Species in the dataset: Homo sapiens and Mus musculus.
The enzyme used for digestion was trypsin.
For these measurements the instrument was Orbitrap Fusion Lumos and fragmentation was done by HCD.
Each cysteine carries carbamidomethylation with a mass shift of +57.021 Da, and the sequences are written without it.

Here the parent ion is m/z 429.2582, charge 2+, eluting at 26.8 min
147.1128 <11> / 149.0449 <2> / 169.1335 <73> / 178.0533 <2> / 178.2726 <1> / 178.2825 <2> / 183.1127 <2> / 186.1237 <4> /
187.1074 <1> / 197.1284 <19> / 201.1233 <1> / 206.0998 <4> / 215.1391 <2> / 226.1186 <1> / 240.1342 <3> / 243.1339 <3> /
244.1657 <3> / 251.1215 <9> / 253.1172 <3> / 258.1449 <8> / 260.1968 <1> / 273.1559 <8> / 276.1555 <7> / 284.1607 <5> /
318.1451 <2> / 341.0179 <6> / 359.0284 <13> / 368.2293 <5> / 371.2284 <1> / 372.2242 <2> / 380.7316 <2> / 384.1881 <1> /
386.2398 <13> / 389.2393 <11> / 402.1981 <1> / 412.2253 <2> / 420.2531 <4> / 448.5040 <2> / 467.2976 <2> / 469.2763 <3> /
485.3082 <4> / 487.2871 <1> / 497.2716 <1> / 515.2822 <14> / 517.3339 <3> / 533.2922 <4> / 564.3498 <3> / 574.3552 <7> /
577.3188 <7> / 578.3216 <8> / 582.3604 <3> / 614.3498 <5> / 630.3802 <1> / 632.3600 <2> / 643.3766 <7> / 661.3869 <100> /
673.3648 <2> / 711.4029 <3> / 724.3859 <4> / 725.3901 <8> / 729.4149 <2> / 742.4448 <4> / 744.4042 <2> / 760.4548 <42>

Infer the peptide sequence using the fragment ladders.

The precursor's neutral mass is 856.502 Da, given m/z 429.2582 and charge 2+.

With water plus a proton (19.018) as the starting point, the y ladder from the C-terminus reads:
y1 147.1128: +128.0950 = K
y2 276.1555: +129.0427 = E
y3 389.2393: +113.0838 = L/I
y4 517.3339: +128.0946 = K
y5 574.3552: +57.0213 = G
y6 661.3869: +87.0317 = S
y7 760.4548: +99.0679 = V
Spacing between the final y ion and MH+: 97.05 = P

Series: b; read from: N-terminus; start: a proton (1.007):
b2 197.1284: +196.1211 = a mass that would fit P + V
b3 284.1607: +87.0323 = S
b5 469.2763: +185.1156 = a mass that would fit G + K
b6 582.3604: +113.0841 = L/I
b7 711.4029: +129.0425 = E
Delta (MH+ - H2O - last b): 128.10 = K

Sequence matched: PVSGKLEK (theoretical mass 856.502 Da). These steps cannot tell L from I.

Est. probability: 99%
Marked peaks: 147.1128 = y1; 276.1555 = y2; 389.2393 = y3; 517.3339 = y4; 574.3552 = y5; 661.3869 = y6; 760.4548 = y7; 380.7316 = y7++; 197.1284 = b2; 284.1607 = b3; 469.2763 = b5; 582.3604 = b6; 711.4029 = b7; 258.1449 = y2-H2O; 371.2284 = y3-H2O; 643.3766 = y6-H2O; 742.4448 = y7-H2O; 564.3498 = b6-H2O; 169.1335 = a2; 420.2531 = parent-H2O++; 186.1237 = internal-GK; 187.1074 = internal-VS; 215.1391 = internal-LE-CO; 243.1339 = internal-LE; 273.1559 = internal-SGK; 372.2242 = internal-VSGK; 386.2398 = internal-SGKL